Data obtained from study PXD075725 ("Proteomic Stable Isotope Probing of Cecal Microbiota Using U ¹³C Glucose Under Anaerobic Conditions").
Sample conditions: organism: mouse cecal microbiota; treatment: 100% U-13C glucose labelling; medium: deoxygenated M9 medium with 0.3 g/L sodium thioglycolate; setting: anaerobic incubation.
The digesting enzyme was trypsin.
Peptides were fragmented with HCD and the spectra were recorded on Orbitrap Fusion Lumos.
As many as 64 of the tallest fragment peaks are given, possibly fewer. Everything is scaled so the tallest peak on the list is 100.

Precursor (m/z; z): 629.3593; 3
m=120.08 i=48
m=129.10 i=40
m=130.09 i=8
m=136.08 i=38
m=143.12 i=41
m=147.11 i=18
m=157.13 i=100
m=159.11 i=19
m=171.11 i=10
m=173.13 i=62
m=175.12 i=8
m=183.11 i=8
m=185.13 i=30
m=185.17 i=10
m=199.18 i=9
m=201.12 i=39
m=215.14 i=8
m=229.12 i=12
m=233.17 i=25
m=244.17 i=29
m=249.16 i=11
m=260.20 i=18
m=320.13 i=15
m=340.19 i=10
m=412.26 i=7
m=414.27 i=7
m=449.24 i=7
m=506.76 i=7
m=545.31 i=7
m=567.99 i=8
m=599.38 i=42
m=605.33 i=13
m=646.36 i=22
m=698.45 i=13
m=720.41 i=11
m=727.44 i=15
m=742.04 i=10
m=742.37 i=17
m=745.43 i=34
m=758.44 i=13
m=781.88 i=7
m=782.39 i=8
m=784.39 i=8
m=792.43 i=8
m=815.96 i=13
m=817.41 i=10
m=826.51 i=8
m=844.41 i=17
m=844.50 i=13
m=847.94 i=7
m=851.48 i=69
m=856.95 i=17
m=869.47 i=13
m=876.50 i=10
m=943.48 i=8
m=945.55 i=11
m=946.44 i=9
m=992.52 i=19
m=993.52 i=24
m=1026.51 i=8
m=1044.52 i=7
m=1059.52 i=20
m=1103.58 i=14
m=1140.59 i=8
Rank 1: no reliable match